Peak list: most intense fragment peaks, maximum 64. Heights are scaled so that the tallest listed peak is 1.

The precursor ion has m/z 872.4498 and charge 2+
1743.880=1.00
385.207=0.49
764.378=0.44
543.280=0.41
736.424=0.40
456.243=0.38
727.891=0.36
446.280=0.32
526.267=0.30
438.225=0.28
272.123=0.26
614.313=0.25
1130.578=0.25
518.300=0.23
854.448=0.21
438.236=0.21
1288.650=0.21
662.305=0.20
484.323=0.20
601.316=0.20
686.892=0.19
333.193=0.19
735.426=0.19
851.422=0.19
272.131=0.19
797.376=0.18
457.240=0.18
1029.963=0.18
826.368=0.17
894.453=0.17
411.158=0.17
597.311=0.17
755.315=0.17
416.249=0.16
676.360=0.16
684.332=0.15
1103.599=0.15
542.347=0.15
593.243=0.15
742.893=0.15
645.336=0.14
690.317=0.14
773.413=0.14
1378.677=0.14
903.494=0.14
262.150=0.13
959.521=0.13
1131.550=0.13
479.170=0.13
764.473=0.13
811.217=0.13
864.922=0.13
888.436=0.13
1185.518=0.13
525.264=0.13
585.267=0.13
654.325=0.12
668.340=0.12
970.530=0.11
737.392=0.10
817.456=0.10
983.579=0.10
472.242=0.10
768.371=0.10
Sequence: GDVLASAGDDGQVLLWK
Conf.: 99%
Mods: none; Precursor error: +0.6 ppm; Matched intensity: 37%; Protein match: Chromatin assembly factor 1 subunit B (CAC2, Q04199); Observed mass: 1742.885 Da
Annotation: {"272.123": "b3", "333.193": "y2", "385.207": "b4", "438.236": "b5-H2O", "446.280": "y3", "456.243": "b5", "525.264": "b6-H2O", "543.280": "b6", "601.316": "y11 2+", "614.313": "b7", "727.891": "y14-H2O 2+", "1130.578": "y10", "1185.518": "b13", "1288.650": "y12", "1743.880": "precursor"}

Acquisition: Species of origin: Saccharomyces cerevisiae. Recorded for this sample: strain: BY4741; material: isolated vacuoles; genotype: vps35 deletion; time: stationary phase. Peptides were produced with trypsin as the protease. MS instrument: timsTOF Pro.